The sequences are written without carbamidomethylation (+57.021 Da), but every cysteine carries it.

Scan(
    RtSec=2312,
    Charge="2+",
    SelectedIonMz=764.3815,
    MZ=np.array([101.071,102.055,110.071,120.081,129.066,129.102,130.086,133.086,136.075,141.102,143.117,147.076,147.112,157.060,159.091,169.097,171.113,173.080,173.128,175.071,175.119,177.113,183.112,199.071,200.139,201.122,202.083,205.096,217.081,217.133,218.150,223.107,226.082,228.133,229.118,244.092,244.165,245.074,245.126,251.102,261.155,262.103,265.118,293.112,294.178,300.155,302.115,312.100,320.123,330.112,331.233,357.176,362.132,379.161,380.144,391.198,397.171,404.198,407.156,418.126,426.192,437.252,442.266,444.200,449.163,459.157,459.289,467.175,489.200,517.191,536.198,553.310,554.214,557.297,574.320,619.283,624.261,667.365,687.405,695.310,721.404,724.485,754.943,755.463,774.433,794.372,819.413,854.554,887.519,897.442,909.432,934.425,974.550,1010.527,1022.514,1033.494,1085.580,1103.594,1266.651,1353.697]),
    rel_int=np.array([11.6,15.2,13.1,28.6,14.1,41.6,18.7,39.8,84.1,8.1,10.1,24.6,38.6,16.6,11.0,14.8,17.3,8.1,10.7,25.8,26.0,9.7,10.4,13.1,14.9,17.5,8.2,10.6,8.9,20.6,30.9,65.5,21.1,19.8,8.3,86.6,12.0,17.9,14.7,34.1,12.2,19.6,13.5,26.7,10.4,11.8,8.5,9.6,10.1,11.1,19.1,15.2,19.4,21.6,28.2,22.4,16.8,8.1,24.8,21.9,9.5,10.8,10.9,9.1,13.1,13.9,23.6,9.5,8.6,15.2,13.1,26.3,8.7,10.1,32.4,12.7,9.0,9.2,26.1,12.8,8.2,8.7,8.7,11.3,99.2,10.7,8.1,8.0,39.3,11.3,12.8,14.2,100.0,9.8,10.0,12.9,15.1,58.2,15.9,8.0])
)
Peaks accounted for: y9 = 974.550 | y7 = 774.433 | b3-H2O = 244.092 | immonium Y = 136.075 | int SY-CO = 223.107 | y10 = 1103.594 | y1-H2O = 129.102 | y8 = 887.519 | y1 = 147.112 | int SY = 251.102 | y5 = 574.320 | y2 = 218.150 | int SYE = 380.144 | int YE = 293.112 | y6 = 687.405 | b2 = 175.071 | b4-H2O = 407.156 | a2 = 147.076 | y4 = 459.289 | b3 = 262.103 | int SYE-H2O = 362.132 | y3 = 331.233 | y1-NH3 = 130.086 | y2-NH3 = 201.122 | b2-H2O = 157.060 | y11 = 1266.651 | int LDQ = 357.176 | immonium E = 102.055 | y10-H2O = 1085.580 | y2-H2O = 200.139 | int YE-CO = 265.118 | int ES-H2O = 199.071 | b5-H2O = 536.198 | immonium Q = 101.071 | y4-NH3 = 442.266 | y5-NH3 = 557.297 | int SSYE = 467.175 | int ES = 217.081 | b5 = 554.214 | int LD = 229.118 | y12 = 1353.697
Top hit: SSSYESLSLDQLAK
Reliability: 99%
Modifications: none
Elemental formula: C65H106N16O26
Theoretical neutral mass: 1526.7464 Da
Backbone bonds with an ion: 12 of 13
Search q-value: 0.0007
Measured neutral mass: 1526.748 Da
Cleavage: one end was not made by the enzyme
Residues the ladder does not order: none

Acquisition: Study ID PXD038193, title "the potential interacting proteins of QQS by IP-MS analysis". The sample analysed here came from Arabidopsis thaliana. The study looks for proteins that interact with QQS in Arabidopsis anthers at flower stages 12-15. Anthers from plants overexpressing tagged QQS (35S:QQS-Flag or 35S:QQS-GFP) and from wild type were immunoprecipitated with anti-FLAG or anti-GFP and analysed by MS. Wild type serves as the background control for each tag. Sample details: material: anthers; time: flower stage 12-15; genotype: QQS overexpression (35S:QQS-Flag); extract: anti-FLAG immunoprecipitation. Proteins were cut into peptides with trypsin. Tandem mass spectra were obtained on LTQ by means of HCD fragmentation.